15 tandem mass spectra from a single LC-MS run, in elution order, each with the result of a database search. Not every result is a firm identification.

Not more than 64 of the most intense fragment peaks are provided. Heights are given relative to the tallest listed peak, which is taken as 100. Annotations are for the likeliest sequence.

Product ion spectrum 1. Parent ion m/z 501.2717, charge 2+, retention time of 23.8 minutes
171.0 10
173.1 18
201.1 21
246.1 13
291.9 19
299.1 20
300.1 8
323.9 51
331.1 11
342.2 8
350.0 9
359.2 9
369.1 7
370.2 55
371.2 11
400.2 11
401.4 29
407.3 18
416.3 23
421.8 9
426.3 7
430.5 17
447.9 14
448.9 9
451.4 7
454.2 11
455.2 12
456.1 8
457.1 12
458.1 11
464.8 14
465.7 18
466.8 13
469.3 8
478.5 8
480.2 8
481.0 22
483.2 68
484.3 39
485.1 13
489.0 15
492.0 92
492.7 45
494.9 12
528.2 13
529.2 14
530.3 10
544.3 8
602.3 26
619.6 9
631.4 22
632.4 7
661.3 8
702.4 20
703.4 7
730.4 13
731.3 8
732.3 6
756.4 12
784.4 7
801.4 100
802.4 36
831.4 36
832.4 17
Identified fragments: 246.1: y2+ +AR, 359.2: y3+ +L, 544.3: y5+ +NA, 631.4: y6+ +S, 702.4: y7+ +A, 831.4: y8+ +E, 416.3: y8++, 465.7: y9++ +V, 171.0: b2+ +AV, 756.4: b8+, 342.2: y3-NH3+, 492.0: precursor-H2O++, 632.4: y6+ isotope, 703.4: y7+ isotope, 832.4: y8+ isotope
ID: AVEASNALAR
Certainty: confident, 99%
Alternative assignments: none
Stretches of unproven order: N6-A7, A9-R10

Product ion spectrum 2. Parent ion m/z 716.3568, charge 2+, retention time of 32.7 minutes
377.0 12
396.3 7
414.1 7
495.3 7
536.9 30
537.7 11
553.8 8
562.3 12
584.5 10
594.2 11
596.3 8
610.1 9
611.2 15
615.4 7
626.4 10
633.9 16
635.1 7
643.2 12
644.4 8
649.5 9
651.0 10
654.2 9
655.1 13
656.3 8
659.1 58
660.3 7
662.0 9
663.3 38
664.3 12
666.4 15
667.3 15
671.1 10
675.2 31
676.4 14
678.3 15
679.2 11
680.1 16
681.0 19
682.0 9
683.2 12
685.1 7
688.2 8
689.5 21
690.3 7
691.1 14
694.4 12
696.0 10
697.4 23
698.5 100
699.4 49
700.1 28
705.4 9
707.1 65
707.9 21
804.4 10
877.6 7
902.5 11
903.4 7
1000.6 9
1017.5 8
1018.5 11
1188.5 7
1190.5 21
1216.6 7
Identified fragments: 377.0: y3+ +SDR, 804.4: y7+, 1190.5: y10+ +EEQ, 611.2: b5-NH3+, 707.1: precursor-H2O++
ID: IQEEQTNLVSDR
Certainty: doubtful, 30%
Alternative assignments: IQEEQTNIVSDR [doubtful, 30%]; C[Carbamidomethyl]TDC[Carbamidomethyl]PLTAPLKR [doubtful, 5%]

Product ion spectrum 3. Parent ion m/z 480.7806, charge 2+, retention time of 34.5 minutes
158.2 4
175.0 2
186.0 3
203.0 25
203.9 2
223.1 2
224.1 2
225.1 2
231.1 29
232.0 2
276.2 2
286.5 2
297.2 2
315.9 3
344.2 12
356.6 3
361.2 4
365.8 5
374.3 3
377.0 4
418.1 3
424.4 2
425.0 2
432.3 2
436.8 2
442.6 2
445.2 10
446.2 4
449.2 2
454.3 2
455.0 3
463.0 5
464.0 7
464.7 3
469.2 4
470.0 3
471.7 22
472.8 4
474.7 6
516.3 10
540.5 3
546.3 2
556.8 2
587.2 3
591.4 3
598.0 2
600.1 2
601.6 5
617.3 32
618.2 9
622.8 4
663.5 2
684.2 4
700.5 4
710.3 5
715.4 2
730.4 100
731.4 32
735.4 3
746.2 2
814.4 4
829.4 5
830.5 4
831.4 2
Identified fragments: 374.3: y4+, 617.3: y7+ +TAA, 730.4: y8+ +I, 829.4: y9+ +V, 231.1: b2+ +MV, 344.2: b3+ +I, 587.2: b6+ +TAA, 715.4: b8+ +GA, 814.4: b9+ +V, 203.0: a2+, 445.2: b4+ or y5+, 516.3: y6+ or b5+, 471.7: precursor-H2O++, 618.2: y7+ isotope, 731.4: y8+ isotope
ID: MVITAAGAVK
Certainty: confident, 99%
Alternative assignments: none
Stretches of unproven order: T4-A6, G7-A8

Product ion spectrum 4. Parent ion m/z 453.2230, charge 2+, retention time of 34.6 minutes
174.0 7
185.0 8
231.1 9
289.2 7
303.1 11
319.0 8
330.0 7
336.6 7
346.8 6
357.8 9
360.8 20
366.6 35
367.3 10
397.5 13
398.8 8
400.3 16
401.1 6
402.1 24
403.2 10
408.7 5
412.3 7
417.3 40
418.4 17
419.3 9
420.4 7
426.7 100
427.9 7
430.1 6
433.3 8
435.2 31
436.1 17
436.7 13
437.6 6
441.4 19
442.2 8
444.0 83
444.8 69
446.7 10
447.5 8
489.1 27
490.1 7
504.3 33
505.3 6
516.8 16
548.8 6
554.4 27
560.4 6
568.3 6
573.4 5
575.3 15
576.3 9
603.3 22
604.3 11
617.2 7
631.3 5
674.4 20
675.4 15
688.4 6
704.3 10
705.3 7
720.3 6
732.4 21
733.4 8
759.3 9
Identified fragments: 289.2: y3+ +AAK, 417.3: y5+ +GA, 504.3: y6+ +S, 603.3: y7+ +V, 732.4: y8+ +E, 366.6: y8++, 174.0: b1+ +[Acetyl]-M, 303.1: b2+ +E, 402.1: b3+ +V, 489.1: b4+ +S, 617.2: b6+ +GA, 688.4: b7+ +A, 759.3: b8+ +A, 444.0: precursor-H2O++, 490.1: b4+ isotope, 505.3: y6+ isotope, 604.3: y7+ isotope, 733.4: y8+ isotope
ID: [Acetyl]-MEVSGAAAK
Certainty: confident, 99%
Alternative assignments: none
Stretches of unproven order: G5-A6

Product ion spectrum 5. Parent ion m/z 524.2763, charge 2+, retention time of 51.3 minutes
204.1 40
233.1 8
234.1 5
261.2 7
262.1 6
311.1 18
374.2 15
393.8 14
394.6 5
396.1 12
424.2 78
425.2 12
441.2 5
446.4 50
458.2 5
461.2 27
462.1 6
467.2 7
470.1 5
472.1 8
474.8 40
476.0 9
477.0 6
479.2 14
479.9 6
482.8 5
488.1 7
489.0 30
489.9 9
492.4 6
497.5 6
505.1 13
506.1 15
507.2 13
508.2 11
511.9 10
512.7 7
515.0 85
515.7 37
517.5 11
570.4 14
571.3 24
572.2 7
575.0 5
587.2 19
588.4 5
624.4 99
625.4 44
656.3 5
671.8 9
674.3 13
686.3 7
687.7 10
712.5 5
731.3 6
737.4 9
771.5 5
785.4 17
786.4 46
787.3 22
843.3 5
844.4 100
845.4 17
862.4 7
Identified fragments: 204.1: y2+ +GK, 374.2: y4+ +GI, 461.2: y5+ +S, 624.4: y6+ +Y, 737.4: y7+ +L, 446.4: y9++ +PG, 474.8: y10++ +G, 311.1: b4+, 424.2: b5+ +L, 587.2: b6+ +Y, 674.3: b7+ +S, 731.3: b8+ +G, 844.4: b9+ +I, 656.3: b7-H2O+, 396.1: a5+, 515.0: precursor-H2O++, 425.2: b5+ isotope, 462.1: y5+ isotope, 588.4: b6+ isotope, 625.4: y6+ isotope, 845.4: b9+ isotope
ID: [Acetyl]-GGPGLYSGIGK
Certainty: confident, 99%
Alternative assignments: none
Stretches of unproven order: P3-G4, G10-K11

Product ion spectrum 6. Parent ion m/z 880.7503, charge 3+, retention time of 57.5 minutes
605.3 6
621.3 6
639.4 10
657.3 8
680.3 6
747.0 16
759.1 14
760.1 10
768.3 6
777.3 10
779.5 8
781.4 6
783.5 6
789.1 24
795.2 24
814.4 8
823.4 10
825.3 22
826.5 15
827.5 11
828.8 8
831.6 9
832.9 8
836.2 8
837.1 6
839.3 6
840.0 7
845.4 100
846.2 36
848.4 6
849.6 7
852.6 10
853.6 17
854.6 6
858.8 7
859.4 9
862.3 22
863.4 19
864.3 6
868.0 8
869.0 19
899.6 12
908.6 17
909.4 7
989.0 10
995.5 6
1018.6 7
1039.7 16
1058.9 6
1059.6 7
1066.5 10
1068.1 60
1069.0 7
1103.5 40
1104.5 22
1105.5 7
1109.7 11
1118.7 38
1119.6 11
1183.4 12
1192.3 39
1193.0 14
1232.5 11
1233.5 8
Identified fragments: 605.3: y6+, 768.3: y7+ +Y, 825.3: y8+ +G, 995.5: y10+ +AV, 1066.5: y11+ +A, 680.3: y14++ +HGV, 989.0: y20++, 1039.7: y21++ +T, 1068.1: y22++ +G, 1118.7: y23++ +T, 1192.3: y24++ +F, 795.2: y24+++, 823.4: b17++, 908.6: b19++ +AV, 1018.6: b21++ +GY, 814.4: b17-H2O++, 899.6: b19-H2O++, 826.5: y8+ isotope
ID: SGIFTGTC[Carbamidomethyl]GTALDHGVAAVGYGTENGK
Certainty: fairly confident, 90%
Alternative assignments: none
Stretches of unproven order: S1-I3, C8-D13, H14-V16, A18-V19, G22-K27

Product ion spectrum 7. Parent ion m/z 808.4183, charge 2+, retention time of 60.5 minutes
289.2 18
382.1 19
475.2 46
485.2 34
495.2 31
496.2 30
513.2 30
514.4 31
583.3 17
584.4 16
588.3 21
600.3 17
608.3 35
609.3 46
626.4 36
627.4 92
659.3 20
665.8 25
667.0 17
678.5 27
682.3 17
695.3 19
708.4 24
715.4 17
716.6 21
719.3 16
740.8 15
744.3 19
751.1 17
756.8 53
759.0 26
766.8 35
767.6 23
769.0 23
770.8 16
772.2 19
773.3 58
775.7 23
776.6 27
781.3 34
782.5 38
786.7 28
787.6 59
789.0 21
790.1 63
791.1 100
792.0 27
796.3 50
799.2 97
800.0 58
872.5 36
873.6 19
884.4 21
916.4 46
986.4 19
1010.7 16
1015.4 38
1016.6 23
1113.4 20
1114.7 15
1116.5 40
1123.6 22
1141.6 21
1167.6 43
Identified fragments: 289.2: y2+ +NR, 475.2: y4+ +AD, 588.3: y5+ +L, 659.3: y6+ +A, 916.4: y8+ +EQ, 1015.4: y9+ +V, 1116.5: y10+ +T, 708.4: y13++ +EGL, 1141.6: b11+, 583.3: b6-H2O+, 682.3: b7-H2O+, 1123.6: b11-H2O+, 799.2: precursor-H2O++, 1016.6: y9+ isotope
ID: SLEGLTVEQALADNR
Certainty: confident, 99%
Alternative assignments: none
Stretches of unproven order: S1-L2, E3-L5, E8-Q9, A12-D13, N14-R15

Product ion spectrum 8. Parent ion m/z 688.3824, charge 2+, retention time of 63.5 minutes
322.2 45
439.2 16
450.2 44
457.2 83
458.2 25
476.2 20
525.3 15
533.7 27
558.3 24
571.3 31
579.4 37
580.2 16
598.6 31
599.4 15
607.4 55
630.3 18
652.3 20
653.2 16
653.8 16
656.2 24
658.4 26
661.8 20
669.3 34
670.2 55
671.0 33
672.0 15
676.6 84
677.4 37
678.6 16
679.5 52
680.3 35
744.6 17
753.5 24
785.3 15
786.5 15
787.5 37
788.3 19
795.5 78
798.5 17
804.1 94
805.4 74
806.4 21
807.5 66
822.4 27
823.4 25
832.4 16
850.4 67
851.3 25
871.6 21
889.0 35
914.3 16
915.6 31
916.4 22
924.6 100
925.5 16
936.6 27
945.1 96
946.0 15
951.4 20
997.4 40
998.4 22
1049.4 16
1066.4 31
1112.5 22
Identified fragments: 658.4: y6+, 805.4: y7+ +F, 571.3: y5+ or b5+, 679.5: precursor-H2O++, 806.4: y7+ isotope
ID: IETNIFSPVLSR
Certainty: fairly confident, 90%
Alternative assignments: none
Stretches of unproven order: I1-I5, S7-R12

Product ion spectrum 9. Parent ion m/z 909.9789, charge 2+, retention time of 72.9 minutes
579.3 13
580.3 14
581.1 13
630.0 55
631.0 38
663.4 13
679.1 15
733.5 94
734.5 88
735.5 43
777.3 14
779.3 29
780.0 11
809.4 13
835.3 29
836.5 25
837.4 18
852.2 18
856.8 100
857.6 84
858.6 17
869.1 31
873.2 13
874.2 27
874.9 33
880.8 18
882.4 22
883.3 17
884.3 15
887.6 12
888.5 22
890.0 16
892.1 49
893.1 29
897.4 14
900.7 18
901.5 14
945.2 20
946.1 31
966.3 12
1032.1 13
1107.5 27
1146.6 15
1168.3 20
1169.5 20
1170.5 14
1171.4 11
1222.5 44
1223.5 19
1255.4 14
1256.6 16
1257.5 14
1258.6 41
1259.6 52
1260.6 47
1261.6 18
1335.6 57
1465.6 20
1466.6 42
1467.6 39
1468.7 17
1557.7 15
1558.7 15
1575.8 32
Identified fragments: 777.3: y7+, 1107.5: y10+ +TND, 1222.5: y11+ +D, 1335.6: y12+ +L, 1575.8: b15+, 579.3: b6-H2O+, 1258.6: b12-H2O+, 1557.7: b15-H2O+, 1223.5: y11+ isotope
ID: LGSLILDTNDFSGEIPK
Certainty: fairly confident, 90%
Alternative assignments: none
Stretches of unproven order: L1-I5, T8-D10, F11-I15, P16-K17

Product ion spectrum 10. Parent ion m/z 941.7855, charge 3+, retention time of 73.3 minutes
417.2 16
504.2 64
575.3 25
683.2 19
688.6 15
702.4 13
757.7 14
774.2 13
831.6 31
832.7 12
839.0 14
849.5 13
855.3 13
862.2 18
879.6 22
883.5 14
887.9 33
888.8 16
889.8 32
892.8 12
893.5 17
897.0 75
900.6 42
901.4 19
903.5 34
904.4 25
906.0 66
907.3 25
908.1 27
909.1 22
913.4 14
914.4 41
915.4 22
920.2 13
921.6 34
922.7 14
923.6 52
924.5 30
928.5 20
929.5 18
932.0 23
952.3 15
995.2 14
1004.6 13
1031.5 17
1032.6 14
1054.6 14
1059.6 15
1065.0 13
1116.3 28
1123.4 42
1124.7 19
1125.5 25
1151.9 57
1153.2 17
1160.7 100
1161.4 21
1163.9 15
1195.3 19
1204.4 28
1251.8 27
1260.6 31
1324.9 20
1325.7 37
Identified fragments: 417.2: y3+ +LER, 504.2: y4+ +S, 575.3: y5+ +A, 903.5: y8+ +SQL, 1031.5: y9+ +Q, 683.2: b12++, 897.0: b16++, 1004.6: b18++ +QS, 1160.7: b21++ +QLA, 1204.4: b22++ +S, 1260.6: b23++ +L, 887.9: b16-H2O++, 1059.6: b19-H2O++, 1195.3: b22-H2O++, 1251.8: b23-H2O++, 904.4: y8+ isotope, 1032.6: y9+ isotope
ID: RADSVTC[Carbamidomethyl]ETSEEVTNLQSQLASLER
Certainty: fairly confident, 90%
Alternative assignments: none
Stretches of unproven order: R1-E12, V13-L16, Q19-L20, E24-R25

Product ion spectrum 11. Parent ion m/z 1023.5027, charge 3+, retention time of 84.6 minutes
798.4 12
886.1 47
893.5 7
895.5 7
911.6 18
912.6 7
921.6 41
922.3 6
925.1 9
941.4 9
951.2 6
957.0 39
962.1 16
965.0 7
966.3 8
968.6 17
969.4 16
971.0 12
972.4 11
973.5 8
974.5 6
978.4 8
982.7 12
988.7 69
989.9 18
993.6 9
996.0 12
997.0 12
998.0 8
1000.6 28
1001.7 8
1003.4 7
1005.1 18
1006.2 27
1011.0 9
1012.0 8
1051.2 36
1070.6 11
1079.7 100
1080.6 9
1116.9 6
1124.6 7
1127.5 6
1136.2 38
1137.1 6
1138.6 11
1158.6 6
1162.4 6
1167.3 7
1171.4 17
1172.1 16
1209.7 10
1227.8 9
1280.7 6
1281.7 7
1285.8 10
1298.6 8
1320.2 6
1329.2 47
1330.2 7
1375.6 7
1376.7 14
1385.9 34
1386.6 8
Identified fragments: 886.1: y15++, 921.6: y16++ +A, 957.0: y17++ +A, 1000.6: y18++ +S, 1051.2: y19++ +T, 1079.7: y20++ +G, 1136.2: y21++ +I, 1285.8: y24++ +DIA, 1329.2: y25++ +S, 1385.9: y26++ +L, 962.1: y27+++ +L, 798.4: b8+, 911.6: b9+ +I, 968.6: b10+ +G, 1227.8: b13+ +TSA, 1298.6: b14+ +A, 1375.6: b26++, 893.5: b9-H2O+, 1138.6: b12-H2O+, 1209.7: b13-H2O+, 912.6: b9+ isotope
ID: NALLSDIAIGTSAAPTFFPAHYFETNDGK
Certainty: fairly confident, 90%
Alternative assignments: none
Stretches of unproven order: N1-A2, D6-A8, P15-N26, D27-K29

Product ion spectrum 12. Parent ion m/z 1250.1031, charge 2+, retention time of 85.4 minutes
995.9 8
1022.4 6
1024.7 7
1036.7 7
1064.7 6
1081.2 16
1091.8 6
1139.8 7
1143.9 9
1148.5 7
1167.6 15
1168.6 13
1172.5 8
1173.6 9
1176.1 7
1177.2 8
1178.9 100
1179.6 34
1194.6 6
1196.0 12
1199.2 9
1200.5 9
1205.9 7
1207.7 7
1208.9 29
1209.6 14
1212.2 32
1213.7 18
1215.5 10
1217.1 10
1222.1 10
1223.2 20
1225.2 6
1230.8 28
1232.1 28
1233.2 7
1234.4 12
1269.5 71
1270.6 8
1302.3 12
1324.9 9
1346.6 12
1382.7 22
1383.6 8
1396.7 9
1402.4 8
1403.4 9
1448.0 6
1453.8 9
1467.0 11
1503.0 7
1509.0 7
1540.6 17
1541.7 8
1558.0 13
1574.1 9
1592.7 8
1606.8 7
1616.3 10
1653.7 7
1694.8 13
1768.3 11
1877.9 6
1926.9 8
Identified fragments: 1269.5: y11+, 1382.7: y12+ +I, 1453.8: y13+ +A, 1540.6: y14+ +S, 1926.9: y18+, 1694.8: b17+, 1270.6: y11+ isotope, 1383.6: y12+ isotope, 1541.7: y14+ isotope
ID: ETTAAVSGLESAISTFELDEATEK
Certainty: fairly confident, 90%
Alternative assignments: none
Stretches of unproven order: E1-V6, S7-E10, S14-E17, L18-K24

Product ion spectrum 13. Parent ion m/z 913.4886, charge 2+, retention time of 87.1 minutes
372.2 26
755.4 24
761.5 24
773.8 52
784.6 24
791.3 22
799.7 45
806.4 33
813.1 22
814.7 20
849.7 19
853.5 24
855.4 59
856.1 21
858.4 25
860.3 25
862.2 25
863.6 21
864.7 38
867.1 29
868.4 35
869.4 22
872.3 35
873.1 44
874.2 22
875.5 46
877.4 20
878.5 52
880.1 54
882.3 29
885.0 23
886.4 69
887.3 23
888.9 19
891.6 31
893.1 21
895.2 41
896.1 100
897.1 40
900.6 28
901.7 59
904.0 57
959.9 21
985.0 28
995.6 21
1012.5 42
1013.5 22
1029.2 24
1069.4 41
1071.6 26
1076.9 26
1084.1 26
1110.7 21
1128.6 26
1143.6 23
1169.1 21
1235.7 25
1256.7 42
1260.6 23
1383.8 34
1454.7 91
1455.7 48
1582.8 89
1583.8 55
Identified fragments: 372.2: y3+ +QPK, 755.4: y7+, 868.4: y8+ +I, 1128.6: y10+ +EM, 1071.6: b10+, 1383.8: b13+ +LQA, 1454.7: b14+ +A, 1582.8: b15+ +Q, 1110.7: y10-H2O+, 869.4: y8+ isotope, 1583.8: b15+ isotope
ID: SGPELTIEMILQAAQPK
Certainty: fairly confident, 90%
Alternative assignments: none
Stretches of unproven order: S1-I7, E8-M9, L11-A13, P16-K17

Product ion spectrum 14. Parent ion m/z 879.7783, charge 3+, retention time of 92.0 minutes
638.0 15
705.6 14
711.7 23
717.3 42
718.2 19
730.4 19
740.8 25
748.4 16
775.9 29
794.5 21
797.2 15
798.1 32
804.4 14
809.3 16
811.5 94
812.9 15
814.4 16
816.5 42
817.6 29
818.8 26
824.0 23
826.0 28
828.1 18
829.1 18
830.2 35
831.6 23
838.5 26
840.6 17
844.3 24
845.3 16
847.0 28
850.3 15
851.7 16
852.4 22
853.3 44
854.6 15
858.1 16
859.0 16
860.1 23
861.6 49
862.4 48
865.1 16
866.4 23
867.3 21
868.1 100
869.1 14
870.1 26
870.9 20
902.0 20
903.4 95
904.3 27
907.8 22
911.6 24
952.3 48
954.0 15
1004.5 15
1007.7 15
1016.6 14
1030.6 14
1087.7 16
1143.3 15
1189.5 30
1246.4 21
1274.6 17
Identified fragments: 717.3: y6+, 816.5: y7+ +V, 903.4: y8+ +S, 1016.6: y9+ +L, 1087.7: y10+ +A, 1274.6: b12+, 638.0: b12++, 775.9: b14++ +FE, 811.5: b15++ +A, 868.1: b16++ +L, 911.6: b17++ +S, 952.3: y17++ or b18-H2O++, 1189.5: b22++ or y22++, 718.2: y6+ isotope, 817.6: y7+ isotope, 904.3: y8+ isotope
ID: FIETAGDNEALLFEALSVNDEVLK
Certainty: fairly confident, 90%
Alternative assignments: none
Stretches of unproven order: F1-L12, F13-E14, N19-K24

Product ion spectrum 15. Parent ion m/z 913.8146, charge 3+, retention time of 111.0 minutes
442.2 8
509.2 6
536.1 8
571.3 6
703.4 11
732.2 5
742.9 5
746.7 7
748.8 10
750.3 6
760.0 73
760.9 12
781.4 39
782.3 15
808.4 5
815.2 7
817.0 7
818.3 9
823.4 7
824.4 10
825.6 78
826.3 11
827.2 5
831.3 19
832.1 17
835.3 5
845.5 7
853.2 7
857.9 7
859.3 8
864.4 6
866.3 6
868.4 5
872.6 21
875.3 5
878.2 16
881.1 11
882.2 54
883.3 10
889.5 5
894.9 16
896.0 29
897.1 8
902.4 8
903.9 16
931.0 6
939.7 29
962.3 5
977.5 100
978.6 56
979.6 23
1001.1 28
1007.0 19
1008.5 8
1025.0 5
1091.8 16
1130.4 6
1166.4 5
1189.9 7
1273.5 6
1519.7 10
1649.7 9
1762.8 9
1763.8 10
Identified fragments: 442.2: y4+, 571.3: y5+ +E, 781.4: y7+ +PL, 977.5: y9+ +PV, 703.4: b13++, 760.0: b14++ +L, 1649.7: b15+ +M, 825.6: b15++, 1762.8: b16+ +L, 882.2: b16++, 939.7: y17-H2O++, 826.3: b8-H2O+, 782.3: y7+ isotope, 827.2: b8-H2O+ isotope, 978.6: y9+ isotope, 1763.8: b16+ isotope
ID: MVMPGDNVTAIFELMLPVPLEPGLR
Certainty: fairly confident, 90%
Alternative assignments: none
Stretches of unproven order: M1-E13, P17-V18, P19-L20, P22-R25

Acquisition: The digest was prepared with trypsin. Fragmentation by CID. Fragment masses are of low resolution, good to about 0.5 m/z.